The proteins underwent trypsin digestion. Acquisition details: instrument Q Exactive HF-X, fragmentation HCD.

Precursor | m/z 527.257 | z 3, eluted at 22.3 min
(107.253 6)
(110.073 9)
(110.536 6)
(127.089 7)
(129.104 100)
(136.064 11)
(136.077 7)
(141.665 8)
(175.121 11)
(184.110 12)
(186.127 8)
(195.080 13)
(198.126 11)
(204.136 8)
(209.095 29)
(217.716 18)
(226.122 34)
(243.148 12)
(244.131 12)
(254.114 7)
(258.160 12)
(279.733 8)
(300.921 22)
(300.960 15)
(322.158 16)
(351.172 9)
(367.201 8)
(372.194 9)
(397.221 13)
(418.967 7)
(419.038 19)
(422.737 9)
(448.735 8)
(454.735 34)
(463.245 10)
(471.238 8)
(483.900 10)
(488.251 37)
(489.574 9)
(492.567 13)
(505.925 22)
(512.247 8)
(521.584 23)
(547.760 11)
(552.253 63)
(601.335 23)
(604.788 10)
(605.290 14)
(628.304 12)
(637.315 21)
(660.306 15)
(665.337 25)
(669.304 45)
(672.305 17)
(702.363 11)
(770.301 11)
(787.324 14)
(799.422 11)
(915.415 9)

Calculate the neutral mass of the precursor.
It is 1578.749 Da, since (m/z − 1.00728) × 3 gives that value.

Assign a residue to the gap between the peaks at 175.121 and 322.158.
Gap of 147.037 observed, consistent with residue mass 147.035 for methionine (M) with oxidation.

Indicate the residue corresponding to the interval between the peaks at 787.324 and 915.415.
The spacing of 128.091 matches lysine (K), whose residue mass is 128.095.

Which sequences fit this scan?
NKENADDKITEM(+15.99)R (0.99)

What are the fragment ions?
552.253 → y4
669.304 → y11++
488.251 → y4-CH4SO
454.735 → y7++
226.122 → b2-NH3
665.337 → y5
521.584 → precursor-NH3+++
601.335 → y5-CH4SO
505.925 → precursor-CH4SO+++
637.315 → y11-CH4SO++
672.305 → b6
322.158 → y2
660.306 → y11-H2O++
787.324 → b7
605.290 → y10++ iso1
397.221 → y6++
258.160 → y2-CH4SO
243.148 → b2
175.121 → y1
770.301 → b7-NH3
547.760 → y9++
604.788 → y10++
372.194 → b3
915.415 → b8
422.737 → y7-CH4SO++
512.247 → y8++

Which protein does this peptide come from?
Serine--tRNA ligase (serS, A0AAW8RA39, Carnobacterium divergens), residues 65 to 77.

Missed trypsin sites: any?
2 missed: after K2 and K8.

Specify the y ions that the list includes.
y1, y2, y4, y5, y6, y7, y8, y9, y10 and y11.

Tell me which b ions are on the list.
b2, b3, b6, b7 and b8.